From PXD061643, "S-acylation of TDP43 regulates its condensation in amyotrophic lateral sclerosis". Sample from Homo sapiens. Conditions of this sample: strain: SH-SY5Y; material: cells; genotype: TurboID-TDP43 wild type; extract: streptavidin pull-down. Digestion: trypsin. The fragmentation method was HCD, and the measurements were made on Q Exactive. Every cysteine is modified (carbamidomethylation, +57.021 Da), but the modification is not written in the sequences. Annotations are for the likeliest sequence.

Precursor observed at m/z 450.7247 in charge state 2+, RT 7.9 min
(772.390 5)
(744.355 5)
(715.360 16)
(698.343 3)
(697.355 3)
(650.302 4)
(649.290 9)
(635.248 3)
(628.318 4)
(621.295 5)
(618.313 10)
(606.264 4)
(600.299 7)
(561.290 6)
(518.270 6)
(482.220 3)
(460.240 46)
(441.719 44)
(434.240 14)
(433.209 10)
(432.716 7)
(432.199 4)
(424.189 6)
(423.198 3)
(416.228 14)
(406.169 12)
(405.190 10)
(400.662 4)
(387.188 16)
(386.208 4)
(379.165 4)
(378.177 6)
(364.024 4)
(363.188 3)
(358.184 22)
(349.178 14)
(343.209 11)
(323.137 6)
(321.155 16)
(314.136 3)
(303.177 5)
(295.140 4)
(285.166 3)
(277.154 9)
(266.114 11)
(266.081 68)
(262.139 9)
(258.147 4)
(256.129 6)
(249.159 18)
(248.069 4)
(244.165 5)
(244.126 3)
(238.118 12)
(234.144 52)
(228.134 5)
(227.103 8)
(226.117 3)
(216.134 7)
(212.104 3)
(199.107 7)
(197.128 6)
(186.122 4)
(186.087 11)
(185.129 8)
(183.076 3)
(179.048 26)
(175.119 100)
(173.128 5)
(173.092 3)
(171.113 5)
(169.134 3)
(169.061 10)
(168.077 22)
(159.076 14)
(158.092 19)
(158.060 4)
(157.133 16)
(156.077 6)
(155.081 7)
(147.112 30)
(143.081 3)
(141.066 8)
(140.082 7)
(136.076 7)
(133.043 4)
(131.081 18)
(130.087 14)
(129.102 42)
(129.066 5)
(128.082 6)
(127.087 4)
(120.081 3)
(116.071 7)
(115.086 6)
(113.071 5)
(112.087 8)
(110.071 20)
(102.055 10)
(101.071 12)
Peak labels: y2 (234.144), y4 (460.240), precursor-H2O(2+) (441.719), y1-H2O (129.102), y1 (147.112), b2-H2O (168.077), y7(2+) (358.184), a2 (158.092), y7 (715.360), y1-NH3 (130.087), y7-H2O(2+) (349.178), a1 (101.071), PGT-H2O internal (238.118), b3-NH3 (266.114), b2 (186.087), y6 (618.313), E immonium (102.055), b2-NH3 (169.061), b7-H2O (649.290), y2-H2O (216.134), y6-H2O (600.299), PGT internal (256.129), y8-NH3(2+) (378.177), y5 (561.290), b4-NH3 (323.137), y8 (772.390), PES internal (314.136), b5-H2O (423.198), PGTPE internal (482.220), y3 (363.188), y7-H2O (697.355), GPG internal (212.104)
Candidate sequences:
1. QGPGTPESK (confidence 0.99)
Mods: none
Elemental formula: C37H61N11O15
Monoisotopic mass: 899.4349 Da
Explained intensity: 42%
Bonds covered: 8 of 8
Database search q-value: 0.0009
From protein: Nuclear mitotic apparatus protein 1 (NUMA1, Q14980)
Residues: 1996-2004
Taxon: Homo sapiens
Precursor neutral mass: 899.435 Da